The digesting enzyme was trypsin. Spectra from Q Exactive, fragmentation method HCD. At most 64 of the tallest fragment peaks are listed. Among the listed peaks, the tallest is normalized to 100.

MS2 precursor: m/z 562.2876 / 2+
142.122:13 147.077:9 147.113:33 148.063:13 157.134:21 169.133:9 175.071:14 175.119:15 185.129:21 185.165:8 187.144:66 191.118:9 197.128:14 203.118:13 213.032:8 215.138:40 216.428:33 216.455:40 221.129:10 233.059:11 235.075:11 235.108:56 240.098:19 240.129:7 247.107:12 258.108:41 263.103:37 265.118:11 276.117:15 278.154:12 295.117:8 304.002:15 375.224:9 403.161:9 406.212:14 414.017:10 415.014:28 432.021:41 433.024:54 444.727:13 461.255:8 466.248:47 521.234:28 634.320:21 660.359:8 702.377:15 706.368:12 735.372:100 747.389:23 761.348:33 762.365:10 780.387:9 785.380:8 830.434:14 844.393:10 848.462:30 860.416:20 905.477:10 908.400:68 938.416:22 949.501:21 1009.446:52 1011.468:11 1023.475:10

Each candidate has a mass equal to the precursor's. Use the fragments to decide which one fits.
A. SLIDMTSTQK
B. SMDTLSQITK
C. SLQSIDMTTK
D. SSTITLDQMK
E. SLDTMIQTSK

Best fit: D
b and y ion matches: 1 for A, 2 for B, 1 for C, 10 for D and 1 for E.

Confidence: 99%
Identified fragments:
* 147.077 = a2
* 147.113 = y1
* 175.071 = b2
* 258.108 = b3-H2O
* 276.117 = b3
* 278.154 = y2
* 406.212 = y3
* 466.248 = y8-H2O 2+
* 521.234 = y4
* 634.320 = y5
* 735.372 = y6
* 830.434 = y7-H2O
* 848.462 = y7
* 949.501 = y8